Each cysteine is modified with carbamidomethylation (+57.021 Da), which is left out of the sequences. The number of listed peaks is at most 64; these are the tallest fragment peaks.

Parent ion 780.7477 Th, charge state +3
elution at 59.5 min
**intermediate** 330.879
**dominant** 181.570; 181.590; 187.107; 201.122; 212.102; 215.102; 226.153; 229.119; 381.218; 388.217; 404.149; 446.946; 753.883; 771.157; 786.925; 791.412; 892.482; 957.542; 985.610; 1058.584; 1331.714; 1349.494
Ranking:
1. VDIETPNLEGTLTGPKISSPSGK - tentative
Assigned peaks: 388.217 = y4, 957.542 = y10, 1058.584 = y11, 215.102 = b2, 187.107 = a2

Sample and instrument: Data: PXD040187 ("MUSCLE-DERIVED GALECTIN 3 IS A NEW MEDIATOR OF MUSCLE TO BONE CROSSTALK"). This one is from Mus musculus. Proteins were cut into peptides with trypsin. Instrument: Q Exactive.